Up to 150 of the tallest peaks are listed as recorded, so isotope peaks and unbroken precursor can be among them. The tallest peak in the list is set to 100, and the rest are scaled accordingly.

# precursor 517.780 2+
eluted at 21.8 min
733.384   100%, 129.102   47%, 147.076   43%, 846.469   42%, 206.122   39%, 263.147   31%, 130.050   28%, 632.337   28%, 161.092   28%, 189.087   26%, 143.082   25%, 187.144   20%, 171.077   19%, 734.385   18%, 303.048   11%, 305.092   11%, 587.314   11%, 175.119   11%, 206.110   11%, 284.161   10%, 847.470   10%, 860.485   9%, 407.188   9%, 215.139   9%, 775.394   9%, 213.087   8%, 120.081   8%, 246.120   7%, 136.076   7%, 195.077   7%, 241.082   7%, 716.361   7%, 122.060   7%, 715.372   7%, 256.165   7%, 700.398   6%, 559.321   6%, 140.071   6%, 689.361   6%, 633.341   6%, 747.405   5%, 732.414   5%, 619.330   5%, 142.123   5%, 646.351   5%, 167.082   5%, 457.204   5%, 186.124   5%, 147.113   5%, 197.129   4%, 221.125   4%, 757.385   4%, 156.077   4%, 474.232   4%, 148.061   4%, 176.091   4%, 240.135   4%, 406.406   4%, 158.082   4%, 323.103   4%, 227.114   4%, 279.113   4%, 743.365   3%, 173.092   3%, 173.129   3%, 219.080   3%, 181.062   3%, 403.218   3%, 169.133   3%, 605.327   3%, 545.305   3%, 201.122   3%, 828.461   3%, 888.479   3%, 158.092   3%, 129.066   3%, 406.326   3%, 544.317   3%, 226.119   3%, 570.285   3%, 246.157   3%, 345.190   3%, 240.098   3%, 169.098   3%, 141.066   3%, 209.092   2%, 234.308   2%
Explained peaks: y1+ (147.076); y4+ (545.305); y5+ (632.337); y6+ (733.384); y7+ (846.469); b2+ (189.087); b4+ (403.218); b6+ (646.351); b7+ (775.394); b8+ (888.479); y1-H2O+ (129.066); y1-NH3+ (130.050); y6-H2O+ (715.372); y6-NH3+ (716.361); y7-H2O+ (828.461); b2-H2O+ (171.077); b3-H2O+ (284.161); b7-H2O+ (757.385); a2+ (161.092); a8+ (860.485); int(TI-CO) (187.144); int(TI-H2O) (197.129); int(TI) (215.139); int(TSR) (345.190); int(TSRE) (474.232); y5+ iso1 (633.341); y6+ iso1 (734.385); y7+ iso1 (847.470)
Sequence: STITSREIQ
Probability: 0.99
Modified residues: none; Molecular formula: C42H75N13O17; Theoretical neutral mass: 1033.5404 Da; Bond coverage: 7 of 8; Precursor neutral mass: 1033.545 Da

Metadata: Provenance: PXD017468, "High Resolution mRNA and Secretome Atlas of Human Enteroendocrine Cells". Organism(s): Homo sapiens. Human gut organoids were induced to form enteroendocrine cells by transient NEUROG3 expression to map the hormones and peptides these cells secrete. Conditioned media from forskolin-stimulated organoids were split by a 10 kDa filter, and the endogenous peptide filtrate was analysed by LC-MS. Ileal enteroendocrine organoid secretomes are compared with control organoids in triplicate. Conditioned medium collected 24 h after 10 µM forskolin stimulation; 10 kDa filtrate peptides desalted by C18 and SCX STAGE tips; nano-LC on Poroshell C18 (95 min gradient), Orbitrap HF-X, data-dependent top-15 HCD. Enzyme used for proteolysis: trypsin. For these spectra the fragmentation method was HCD.